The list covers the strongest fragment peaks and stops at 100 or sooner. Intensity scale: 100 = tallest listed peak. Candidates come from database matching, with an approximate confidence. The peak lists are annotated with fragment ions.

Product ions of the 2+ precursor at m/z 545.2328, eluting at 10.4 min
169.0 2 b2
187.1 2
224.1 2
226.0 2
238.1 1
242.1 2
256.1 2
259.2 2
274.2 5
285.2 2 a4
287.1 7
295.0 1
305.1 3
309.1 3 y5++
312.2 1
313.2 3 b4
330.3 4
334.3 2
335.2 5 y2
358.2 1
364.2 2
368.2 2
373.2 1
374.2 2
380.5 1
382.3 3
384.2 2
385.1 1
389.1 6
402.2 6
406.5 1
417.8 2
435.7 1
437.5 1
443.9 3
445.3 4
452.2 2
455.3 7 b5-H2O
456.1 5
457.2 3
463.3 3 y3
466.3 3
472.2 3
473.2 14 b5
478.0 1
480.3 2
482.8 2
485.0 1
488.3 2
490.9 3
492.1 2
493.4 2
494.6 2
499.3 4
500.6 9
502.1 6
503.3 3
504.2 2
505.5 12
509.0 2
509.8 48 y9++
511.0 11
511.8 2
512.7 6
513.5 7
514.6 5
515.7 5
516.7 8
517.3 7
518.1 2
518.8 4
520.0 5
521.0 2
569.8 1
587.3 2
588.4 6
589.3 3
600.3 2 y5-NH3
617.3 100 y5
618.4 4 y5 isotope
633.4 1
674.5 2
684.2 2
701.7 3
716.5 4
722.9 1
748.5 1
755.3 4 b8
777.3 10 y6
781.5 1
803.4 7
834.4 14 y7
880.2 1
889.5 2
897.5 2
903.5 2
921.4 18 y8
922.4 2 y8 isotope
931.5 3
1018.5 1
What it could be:
#1 APSGC[Carbamidomethyl]PGQC[Carbamidomethyl]R	99%
Molecular formula: C41H68N16O15S2; Calculated monoisotopic mass: 1088.4491 Da; Matched intensity: 49%; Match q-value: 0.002; Specificity: one end was not made by the enzyme; Residues whose order the peaks leave open: P6-G7, C9-R10

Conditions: The study's record names Mus musculus and Rattus norvegicus. Conditions of this sample: material: brain membrane fraction; treatment: affinity purification with anti-NRX1-3; method: Orbitrap Elite, CID top10. Digestion of the proteins employed trypsin. Ions fragmented via CID. Low-resolution MS/MS; allow 0.5 m/z on fragment masses.